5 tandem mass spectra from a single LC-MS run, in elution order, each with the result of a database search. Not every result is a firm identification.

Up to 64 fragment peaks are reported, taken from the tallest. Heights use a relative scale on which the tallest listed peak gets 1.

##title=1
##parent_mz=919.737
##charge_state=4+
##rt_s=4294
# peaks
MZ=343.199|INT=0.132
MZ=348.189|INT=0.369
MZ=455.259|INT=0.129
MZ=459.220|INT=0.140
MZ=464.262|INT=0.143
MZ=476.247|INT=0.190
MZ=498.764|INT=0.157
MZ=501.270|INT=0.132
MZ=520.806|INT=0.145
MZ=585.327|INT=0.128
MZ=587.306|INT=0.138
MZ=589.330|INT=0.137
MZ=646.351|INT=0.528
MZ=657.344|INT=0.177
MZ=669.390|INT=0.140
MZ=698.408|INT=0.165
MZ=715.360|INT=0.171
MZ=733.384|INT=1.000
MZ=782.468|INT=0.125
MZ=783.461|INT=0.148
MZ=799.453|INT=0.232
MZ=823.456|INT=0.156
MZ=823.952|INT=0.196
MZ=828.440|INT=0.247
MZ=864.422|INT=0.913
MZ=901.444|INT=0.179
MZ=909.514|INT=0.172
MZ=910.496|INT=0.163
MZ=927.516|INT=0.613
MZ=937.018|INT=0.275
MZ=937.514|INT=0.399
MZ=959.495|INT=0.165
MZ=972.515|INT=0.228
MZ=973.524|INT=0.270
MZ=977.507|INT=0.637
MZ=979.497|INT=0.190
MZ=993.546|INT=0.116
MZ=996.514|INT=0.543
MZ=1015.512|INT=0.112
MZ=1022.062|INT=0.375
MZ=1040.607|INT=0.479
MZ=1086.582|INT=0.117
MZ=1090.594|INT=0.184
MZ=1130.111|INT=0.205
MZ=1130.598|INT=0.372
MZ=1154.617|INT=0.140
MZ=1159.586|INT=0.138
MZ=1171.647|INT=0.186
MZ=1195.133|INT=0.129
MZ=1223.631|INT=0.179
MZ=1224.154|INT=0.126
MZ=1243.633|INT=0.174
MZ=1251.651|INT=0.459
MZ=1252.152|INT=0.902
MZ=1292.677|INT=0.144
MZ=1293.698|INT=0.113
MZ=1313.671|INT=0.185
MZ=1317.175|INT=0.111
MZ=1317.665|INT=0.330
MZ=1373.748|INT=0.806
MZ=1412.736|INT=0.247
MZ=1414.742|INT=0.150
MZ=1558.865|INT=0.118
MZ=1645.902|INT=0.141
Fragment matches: 348.189 = y4; 476.247 = y5 +Q; 589.330 = y6 +L; 646.351 = y7 +G; 733.384 = y8 +S; 864.422 = y9 +M; 977.507 = y10 +L; 1090.594 = y11 +I; 1373.748 = y14 +PSV; 1558.865 = y16 +GK; 1645.902 = y17 +S; 823.456 = y17 2+; 937.018 = y19 2+ +NL; 993.546 = y20 2+ +I; 1022.062 = y21 2+ +G; 1086.582 = y22 2+ +E; 1130.111 = y23 2+ +S; 1251.651 = y26 2+ +GGE; 1317.175 = y27 2+ +M; 585.327 = b5; 698.408 = b6 +L; 799.453 = b7 +T; 927.516 = b8 +Q; 464.262 = b8 2+; 1040.607 = b9 +L; 520.806 = b9 2+; 1171.647 = b10 +M; 1414.742 = b13 +GGE; 459.220 = y5-NH3; 715.360 = y8-H2O; 959.495 = y10-H2O; 909.514 = b8-H2O; 910.496 = b8-NH3; 455.259 = b8-H2O 2+; 1154.617 = b10-NH3; 343.199 = internal VKD; 823.952 = y17 2+ iso1; 937.514 = y19 2+ iso1; 1252.152 = y26 2+ iso1
What it could be:
  IVKDELTQLMGGESEGINLSGKPSVILMSGLQGSGK picked at isotope +3 [0.98]
Chemical formula: C157H270N42O54S2; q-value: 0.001; Protein match: Signal recognition particle protein (ffh, A0A1H4NEL3); Protein positions: 77-112; Neutral mass: 3674.919 Da (M+3 peak); Order taken from the database: I1-E5, G11-E13, N18-L19, G21-K22, P23-V25, G33-K36

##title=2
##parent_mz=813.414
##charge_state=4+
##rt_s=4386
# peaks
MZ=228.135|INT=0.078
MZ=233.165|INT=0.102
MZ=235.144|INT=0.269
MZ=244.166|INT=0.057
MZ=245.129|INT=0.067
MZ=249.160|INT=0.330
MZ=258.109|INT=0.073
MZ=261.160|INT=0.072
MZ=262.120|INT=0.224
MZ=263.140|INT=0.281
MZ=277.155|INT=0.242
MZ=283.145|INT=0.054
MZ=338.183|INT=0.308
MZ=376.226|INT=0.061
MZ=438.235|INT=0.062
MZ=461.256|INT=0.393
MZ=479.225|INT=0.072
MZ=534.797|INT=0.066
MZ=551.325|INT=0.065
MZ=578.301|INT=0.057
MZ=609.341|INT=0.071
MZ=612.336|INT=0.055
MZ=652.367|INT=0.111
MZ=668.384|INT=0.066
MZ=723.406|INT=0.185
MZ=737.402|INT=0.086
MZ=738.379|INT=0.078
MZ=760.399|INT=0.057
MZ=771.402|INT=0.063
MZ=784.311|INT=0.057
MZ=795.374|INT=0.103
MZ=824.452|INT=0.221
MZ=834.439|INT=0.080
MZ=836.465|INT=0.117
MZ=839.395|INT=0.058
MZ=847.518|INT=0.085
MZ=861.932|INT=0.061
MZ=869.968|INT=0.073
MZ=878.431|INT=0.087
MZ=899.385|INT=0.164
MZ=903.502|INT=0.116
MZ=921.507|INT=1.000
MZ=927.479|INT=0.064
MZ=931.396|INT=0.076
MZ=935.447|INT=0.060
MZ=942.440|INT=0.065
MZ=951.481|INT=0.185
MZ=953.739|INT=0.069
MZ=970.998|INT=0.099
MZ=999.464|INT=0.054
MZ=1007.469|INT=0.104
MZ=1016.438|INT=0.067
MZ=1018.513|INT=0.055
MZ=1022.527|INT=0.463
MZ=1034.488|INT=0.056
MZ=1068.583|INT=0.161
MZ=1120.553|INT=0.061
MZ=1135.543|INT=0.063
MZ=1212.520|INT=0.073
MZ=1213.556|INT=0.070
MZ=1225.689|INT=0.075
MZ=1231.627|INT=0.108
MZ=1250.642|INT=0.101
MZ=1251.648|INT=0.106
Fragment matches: 438.235 = y3 +QYK; 551.325 = y4 +L; 652.367 = y5 +T; 723.406 = y6 +A; 824.452 = y7 +T; 921.507 = y8 +P; 461.256 = y8 2+; 1068.583 = y9 +F; 534.797 = y9 2+; 1231.627 = y10 +Y; 834.439 = y22 3+; 263.140 = b2 +VY; 376.226 = b3 +L; 1034.488 = b10; 1135.543 = b11 +T; 903.502 = y8-H2O; 245.129 = b2-H2O; 951.481 = b18-H2O 2+; 235.144 = a2; 228.135 = internal IN; 249.160 = internal YL-CO; 277.155 = internal YL; 612.336 = internal PTATLQ
What it could be:
  VYLSDGNGDITINNKDLSVYFPTATLQYK picked at isotope +1 [0.60]
  VYLSDGNGDITINN[+0.9840]KDLSVYFPTATLQYK [0.15]
  VYLSDGNGDITIN[+0.9840]NKDLSVYFPTATLQYK [0.15]
  anything else [0.10]
Either deamidation, or the instrument picked a heavier isotope.
Protein match: Small ribosomal subunit protein uS9 (rpsI, A0A1H4MR61); Protein positions: 17-45; Neutral mass: 3249.627 Da (M+1 peak)

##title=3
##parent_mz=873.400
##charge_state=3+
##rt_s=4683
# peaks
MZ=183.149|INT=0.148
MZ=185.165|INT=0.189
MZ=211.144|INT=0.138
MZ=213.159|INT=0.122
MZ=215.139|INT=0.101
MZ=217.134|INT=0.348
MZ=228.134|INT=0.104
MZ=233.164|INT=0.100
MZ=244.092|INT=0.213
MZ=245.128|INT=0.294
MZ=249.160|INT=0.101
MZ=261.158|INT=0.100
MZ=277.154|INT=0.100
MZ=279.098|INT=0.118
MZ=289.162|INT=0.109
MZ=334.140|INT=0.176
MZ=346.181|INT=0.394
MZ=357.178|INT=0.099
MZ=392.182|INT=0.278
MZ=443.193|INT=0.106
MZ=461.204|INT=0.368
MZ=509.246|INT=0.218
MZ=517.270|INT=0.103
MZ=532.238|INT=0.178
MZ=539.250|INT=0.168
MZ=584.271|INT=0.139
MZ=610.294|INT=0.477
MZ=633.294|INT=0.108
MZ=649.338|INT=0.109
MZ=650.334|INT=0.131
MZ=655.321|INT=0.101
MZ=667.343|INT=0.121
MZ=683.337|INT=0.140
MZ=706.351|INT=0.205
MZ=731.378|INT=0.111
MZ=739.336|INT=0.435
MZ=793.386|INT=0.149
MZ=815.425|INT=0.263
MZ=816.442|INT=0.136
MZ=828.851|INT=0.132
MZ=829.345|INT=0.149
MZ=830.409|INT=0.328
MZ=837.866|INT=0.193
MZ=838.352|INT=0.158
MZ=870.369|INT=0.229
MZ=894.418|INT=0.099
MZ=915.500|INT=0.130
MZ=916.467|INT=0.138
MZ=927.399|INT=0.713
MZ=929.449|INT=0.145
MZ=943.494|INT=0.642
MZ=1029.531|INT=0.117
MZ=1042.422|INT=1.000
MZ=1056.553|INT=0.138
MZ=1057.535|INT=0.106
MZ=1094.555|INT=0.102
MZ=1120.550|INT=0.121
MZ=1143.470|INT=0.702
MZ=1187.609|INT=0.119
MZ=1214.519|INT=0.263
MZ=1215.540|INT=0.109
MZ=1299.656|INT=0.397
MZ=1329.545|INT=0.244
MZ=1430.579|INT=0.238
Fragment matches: 289.162 = y3 +GGR; 346.181 = y4 +G; 509.246 = y5 +Y; 610.294 = y6 +T; 739.336 = y7 +E; 870.369 = y8 +M; 927.399 = y9 +G; 1042.422 = y10 +N[+0.9840]; 1143.470 = y11 +T; 1214.519 = y12 +A; 1329.545 = y13 +D; 1430.579 = y14 +T; 837.866 = y16 2+ +PF; 683.337 = b5; 830.409 = b6 +F; 943.494 = b7 +L; 1187.609 = b9 +PF; 828.851 = y16-H2O 2+; 829.345 = y16-NH3 2+; 915.500 = a7; 183.149 = internal LP-CO; 211.144 = internal LP; 217.134 = internal PF-CO; 233.164 = internal LF-CO; 245.128 = internal PF; 249.160 = internal YL-CO; 261.158 = internal LF; 277.154 = internal YL; 279.098 = internal DY; 392.182 = internal DYL; 461.204 = internal PFTD; 532.238 = internal PFTDA; 539.250 = internal DYLF
What it could be:
  YKDYLFLPFTDATN[+0.9840]GMETYGGGR picked at isotope +1 [0.90]
Chemical formula: C119H169N27O38S; Neutral mass: 2617.178 Da (M+1 peak); Order taken from the database: Y1-L5, P8-F9, G21-R23

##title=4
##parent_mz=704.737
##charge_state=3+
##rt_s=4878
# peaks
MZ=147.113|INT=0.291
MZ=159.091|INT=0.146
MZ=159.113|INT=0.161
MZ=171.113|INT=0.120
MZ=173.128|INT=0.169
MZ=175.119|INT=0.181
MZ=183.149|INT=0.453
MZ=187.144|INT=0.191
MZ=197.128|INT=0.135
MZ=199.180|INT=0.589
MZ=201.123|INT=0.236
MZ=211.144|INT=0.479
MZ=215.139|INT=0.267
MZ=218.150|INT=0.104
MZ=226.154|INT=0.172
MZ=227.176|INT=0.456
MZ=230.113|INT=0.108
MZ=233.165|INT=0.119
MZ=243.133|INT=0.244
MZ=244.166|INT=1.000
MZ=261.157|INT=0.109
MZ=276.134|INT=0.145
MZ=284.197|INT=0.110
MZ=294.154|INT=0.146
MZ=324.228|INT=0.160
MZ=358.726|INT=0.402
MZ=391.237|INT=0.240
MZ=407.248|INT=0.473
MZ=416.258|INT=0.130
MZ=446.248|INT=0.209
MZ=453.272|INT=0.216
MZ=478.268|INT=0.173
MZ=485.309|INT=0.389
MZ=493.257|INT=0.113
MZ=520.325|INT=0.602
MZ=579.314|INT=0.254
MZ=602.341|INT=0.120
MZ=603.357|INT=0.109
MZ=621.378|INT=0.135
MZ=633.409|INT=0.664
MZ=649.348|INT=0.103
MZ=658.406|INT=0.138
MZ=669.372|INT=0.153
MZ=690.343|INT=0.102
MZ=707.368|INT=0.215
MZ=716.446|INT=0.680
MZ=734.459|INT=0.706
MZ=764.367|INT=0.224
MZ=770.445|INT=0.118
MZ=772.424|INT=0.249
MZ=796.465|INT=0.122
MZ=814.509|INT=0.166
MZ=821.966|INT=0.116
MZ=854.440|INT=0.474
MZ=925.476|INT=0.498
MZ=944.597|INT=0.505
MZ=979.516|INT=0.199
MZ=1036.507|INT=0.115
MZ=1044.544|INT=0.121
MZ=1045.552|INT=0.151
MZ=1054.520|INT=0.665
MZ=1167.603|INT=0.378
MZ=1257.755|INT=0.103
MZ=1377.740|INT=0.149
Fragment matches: 147.113 = y1 +K; 244.166 = y2 +P; 391.237 = y3 +F; 478.268 = y4 +S; 579.314 = y5 +T; 707.368 = y6 +Q; 854.440 = y7 +F; 925.476 = y8 +A; 1054.520 = y9 +E; 1167.603 = y10 +L; 1377.740 = y12 +PL; 294.154 = b3 +HGV; 520.325 = b5 +LL; 633.409 = b6 +I; 734.459 = b7 +T; 416.258 = b8 2+ +P; 944.597 = b9 +L; 1257.755 = b12 +LEA; 226.154 = y2-H2O; 690.343 = y6-NH3; 1036.507 = y9-H2O; 716.446 = b7-H2O; 358.726 = b7-H2O 2+; 183.149 = internal PL-CO; 187.144 = internal IT-CO; 197.128 = internal IT-H2O; 199.180 = internal LL-CO; 211.144 = internal PL; 215.139 = internal IT; 227.176 = internal LL; 230.113 = internal QT; 243.133 = internal LE; 276.134 = internal FQ; 324.228 = internal PLL; 453.272 = internal PLLE
What it could be:
  HGVLLITPLLEAFQTSFPK picked at isotope +1 [0.99]
Chemical formula: C101H159N23O26; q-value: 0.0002; Neutral mass: 2111.189 Da (M+1 peak); Order taken from the database: H1-V3

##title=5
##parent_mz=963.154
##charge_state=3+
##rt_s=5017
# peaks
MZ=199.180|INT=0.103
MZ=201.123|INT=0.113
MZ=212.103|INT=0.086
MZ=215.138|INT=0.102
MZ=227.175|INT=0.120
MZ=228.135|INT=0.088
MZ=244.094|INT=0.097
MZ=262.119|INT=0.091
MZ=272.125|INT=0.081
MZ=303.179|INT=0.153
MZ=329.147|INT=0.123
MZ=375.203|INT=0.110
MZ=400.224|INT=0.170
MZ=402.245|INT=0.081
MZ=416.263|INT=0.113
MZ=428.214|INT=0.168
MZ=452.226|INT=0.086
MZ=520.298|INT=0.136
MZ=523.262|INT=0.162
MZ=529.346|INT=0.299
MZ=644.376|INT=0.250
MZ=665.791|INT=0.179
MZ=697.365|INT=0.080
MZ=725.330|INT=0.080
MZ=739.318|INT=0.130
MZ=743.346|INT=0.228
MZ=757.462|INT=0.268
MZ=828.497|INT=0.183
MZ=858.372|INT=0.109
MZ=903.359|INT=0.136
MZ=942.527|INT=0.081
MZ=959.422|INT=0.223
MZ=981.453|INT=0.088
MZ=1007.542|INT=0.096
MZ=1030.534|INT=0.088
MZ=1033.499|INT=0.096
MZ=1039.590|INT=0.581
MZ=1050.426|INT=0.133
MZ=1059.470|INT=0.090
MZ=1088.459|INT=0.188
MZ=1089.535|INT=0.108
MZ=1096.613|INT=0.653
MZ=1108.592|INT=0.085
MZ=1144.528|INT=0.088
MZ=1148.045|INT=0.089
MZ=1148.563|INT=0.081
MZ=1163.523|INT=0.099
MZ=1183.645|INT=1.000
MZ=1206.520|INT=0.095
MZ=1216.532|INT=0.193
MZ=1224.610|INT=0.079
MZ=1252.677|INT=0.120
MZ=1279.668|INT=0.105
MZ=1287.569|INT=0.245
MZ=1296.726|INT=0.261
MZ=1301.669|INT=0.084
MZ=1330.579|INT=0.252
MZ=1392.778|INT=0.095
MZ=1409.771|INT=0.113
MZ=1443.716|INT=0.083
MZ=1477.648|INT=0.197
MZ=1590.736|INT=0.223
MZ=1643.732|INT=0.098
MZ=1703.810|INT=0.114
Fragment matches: 303.179 = y2 +QR; 416.263 = y3 +I; 529.346 = y4 +L; 644.376 = y5 +D; 757.462 = y6 +L; 828.497 = y7 +A; 942.527 = y8 +N; 1039.590 = y9 +P; 520.298 = y9 2+; 1096.613 = y10 +G; 1183.645 = y11 +S; 1296.726 = y12 +I; 1279.668 = y23 2+; 272.125 = b3 +N[+0.9840]GV; 329.147 = b4 +G; 428.214 = b5 +V; 1144.528 = b11; 1330.579 = b13 +GE; 665.791 = b13 2+; 1477.648 = b14 +F; 739.318 = b14 2+; 1590.736 = b15 +L; 1703.810 = b16 +I; 1392.778 = y13-NH3; 400.224 = a5; 199.180 = internal LI-CO; 201.123 = internal IS; 212.103 = internal PN; 227.175 = internal LI
What it could be:
  N[+0.9840]GVGVFDVSHMGEFLISGPNALDLIQR picked at isotope +1 [0.90]
Chemical formula: C128H200N34O40S; Neutral mass: 2886.440 Da (M+1 peak); Order taken from the database: N1-V3, F6-M11, G12-E13, Q26-R27

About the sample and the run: The biological material was derived from Maribacter sp. MAR_2009_72. Experimental condition: strain: MAR_2009_72 (DSM 29384); material: cells; medium: HaHa_100V with 0.3 g/L casamino acids; treatment: galactose; dose: 2 g/L; time: harvest at OD600 0.25. Digestion protease: trypsin. Mass spectrometer: Q Exactive HF. Fragmentation method: HCD.